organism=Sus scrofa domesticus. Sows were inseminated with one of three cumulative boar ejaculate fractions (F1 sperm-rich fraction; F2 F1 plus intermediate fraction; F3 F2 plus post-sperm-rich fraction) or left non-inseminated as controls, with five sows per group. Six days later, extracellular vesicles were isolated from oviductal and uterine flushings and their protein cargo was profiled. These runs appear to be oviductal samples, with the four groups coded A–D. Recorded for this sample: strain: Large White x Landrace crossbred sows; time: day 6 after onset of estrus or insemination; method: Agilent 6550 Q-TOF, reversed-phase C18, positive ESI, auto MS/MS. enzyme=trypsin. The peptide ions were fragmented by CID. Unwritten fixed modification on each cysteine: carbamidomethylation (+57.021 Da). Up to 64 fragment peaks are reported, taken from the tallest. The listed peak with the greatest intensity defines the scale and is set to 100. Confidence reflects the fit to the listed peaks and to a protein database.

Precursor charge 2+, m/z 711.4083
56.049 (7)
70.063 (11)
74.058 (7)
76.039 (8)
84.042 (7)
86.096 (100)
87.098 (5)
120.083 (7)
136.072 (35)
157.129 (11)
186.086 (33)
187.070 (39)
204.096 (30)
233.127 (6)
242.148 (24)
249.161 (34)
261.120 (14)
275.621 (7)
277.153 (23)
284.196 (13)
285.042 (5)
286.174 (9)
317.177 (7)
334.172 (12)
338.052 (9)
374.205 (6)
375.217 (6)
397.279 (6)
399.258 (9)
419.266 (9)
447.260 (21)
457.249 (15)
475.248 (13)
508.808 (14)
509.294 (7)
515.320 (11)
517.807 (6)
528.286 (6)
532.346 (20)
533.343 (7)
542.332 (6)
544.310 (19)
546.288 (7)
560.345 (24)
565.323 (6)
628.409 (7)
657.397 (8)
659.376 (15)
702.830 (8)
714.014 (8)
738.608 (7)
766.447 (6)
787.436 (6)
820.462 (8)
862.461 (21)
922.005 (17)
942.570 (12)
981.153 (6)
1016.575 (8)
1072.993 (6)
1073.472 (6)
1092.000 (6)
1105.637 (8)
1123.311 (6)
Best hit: LYLGLPYLTAIQG [99%]
Modifications: none
Molecular formula: C69H108N14O18
Theoretical neutral mass: 1420.7966 Da
Precursor mass error: +3.8 ppm
Explained intensity: 59%
Precursor neutral mass: 1420.802 Da
Specificity: one end was not made by the enzyme
Order taken from the database: L1-Y2, L3-G4, L8-A10
Interpreted peaks: y1 at 76.04 | y2 at 204.10 | y3 at 317.18 | y8 at 862.46 | b2 at 277.15 | b4 at 447.26 | b5 at 560.35 | b6 at 657.40 | b7 at 820.46 | b10 at 1105.64 | y2-H2O at 186.09 | y2-NH3 at 187.07 | b5-H2O at 542.33 | b9-H2O at 1016.58 | a2 at 249.16 | a4 at 419.27 | a5 at 532.35 | internal IQ at 242.15 | internal LGL at 284.20 | internal LTA at 286.17 | internal LPY at 374.21 | internal LTAI at 399.26 | internal PYLTAI at 659.38 | imm(P) at 70.06 | imm(L/I) at 86.10 | imm(L/I)+i at 87.10